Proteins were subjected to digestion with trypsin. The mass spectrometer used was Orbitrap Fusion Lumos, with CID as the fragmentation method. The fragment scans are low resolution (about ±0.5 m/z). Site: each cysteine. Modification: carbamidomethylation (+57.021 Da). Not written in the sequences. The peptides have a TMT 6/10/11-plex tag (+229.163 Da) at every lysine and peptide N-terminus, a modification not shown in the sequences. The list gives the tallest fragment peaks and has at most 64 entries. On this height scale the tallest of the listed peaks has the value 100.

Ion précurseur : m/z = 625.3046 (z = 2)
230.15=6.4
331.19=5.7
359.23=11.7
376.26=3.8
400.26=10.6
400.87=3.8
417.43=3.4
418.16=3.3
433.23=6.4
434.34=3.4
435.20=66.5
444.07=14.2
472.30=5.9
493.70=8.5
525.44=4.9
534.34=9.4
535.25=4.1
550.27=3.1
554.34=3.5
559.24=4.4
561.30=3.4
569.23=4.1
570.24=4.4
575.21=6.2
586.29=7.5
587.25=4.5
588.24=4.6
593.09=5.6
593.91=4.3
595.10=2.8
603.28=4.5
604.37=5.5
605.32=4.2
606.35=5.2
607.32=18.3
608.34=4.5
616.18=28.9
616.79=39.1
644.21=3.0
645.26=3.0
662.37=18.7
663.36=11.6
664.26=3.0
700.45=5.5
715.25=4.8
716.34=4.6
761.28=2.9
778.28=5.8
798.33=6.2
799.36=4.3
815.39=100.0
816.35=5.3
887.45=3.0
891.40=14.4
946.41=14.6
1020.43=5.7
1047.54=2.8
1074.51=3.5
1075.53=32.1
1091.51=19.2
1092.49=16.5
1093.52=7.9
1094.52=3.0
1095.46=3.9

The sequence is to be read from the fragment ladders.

A neutral mass of 1248.595 Da follows from the precursor at m/z 625.3046 with charge 2+.

The y series is read from the C-terminus and starts from water plus a proton (19.018):
y(n) 435.20: +416.18 = a gap of unknown composition
y(n) 550.27: +115.07 = D
y(n) 778.28: +228.01 = a gap that may be D + L/I, or E + V, or M + P, or N + N (this step gives no order)
y(n) 891.40: +113.12 = L/I
Delta (MH+ - last y): 358.20 = E with the terminal +229.16

b fragments, read from the N-terminus, starting with one proton (1.007):
b1 359.23: +358.22 = E with the terminal +229.16
b2 472.30: +113.07 = L/I
b3 586.29: +113.99 = N
b4 700.45: +114.16 = N
b5 815.39: +114.94 = D
b6 946.41: +131.02 = M
b7 1075.53: +129.12 = E
Delta mass, final b ion to full peptide (MH+ minus water): 156.06 = R

Calculated mass 1248.597 Da; matched peptide ELNNDMER. Telling L from I takes more than these masses.

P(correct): 0.99
Matched peaks: 331.19 a1 | 359.23 b1 | 418.16 y3-NH3 | 435.20 y3 | 472.30 b2 | 550.27 y4 | 569.23 b3-NH3 | 586.29 b3 | 616.79 p-H2O^2 | 700.45 b4 | 761.28 y6-NH3 | 778.28 y6 | 798.33 b5-NH3 | 815.39 b5 | 816.35 b5 iso1 | 891.40 y7 | 946.41 b6 | 1047.54 a7 | 1075.53 b7